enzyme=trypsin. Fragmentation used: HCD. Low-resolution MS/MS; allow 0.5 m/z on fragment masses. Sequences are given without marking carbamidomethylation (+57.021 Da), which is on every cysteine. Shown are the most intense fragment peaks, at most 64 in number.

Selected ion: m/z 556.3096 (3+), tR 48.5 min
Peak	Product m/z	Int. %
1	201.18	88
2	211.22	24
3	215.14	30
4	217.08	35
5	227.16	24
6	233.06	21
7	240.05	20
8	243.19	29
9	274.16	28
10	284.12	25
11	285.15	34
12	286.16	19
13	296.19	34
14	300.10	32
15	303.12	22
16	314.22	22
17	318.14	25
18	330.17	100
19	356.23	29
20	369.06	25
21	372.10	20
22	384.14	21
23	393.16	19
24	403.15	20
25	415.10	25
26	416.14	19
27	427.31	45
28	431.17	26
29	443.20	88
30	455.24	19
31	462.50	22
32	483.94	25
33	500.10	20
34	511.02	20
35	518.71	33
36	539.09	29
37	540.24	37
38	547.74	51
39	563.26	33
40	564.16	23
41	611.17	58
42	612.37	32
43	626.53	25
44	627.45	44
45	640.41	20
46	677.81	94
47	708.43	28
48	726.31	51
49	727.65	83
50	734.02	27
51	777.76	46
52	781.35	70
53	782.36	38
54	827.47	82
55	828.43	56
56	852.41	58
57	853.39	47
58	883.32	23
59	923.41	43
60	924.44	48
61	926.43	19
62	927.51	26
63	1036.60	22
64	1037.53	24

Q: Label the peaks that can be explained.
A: y2 at 274.16, y3 at 403.15, y4 at 540.24, y5 at 611.17, y7 at 781.35, y8 at 852.41, y8+++ at 285.15, y9 at 923.41, y9++ at 462.50, y10 at 1036.60, y10++ at 518.71, y13++ at 677.81, y14++ at 734.02, y15++ at 777.76, b2 at 201.18, b3 at 314.22, b4 at 415.10, b7-H2O at 726.31, y7 isotope at 782.36

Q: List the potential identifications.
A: LSITSELAAGIAHEVR
Certainty: very strong, 99%

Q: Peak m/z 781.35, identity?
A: m/z: 781.35 | Ion: y7 | Description: the last 7 residues (GIAHEVR), charge 1+

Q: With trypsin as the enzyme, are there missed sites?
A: Zero.

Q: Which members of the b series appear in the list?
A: b2, b3 and b4.

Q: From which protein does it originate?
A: Sporulation kinase C (kinC, P39764), residues 212 to 227.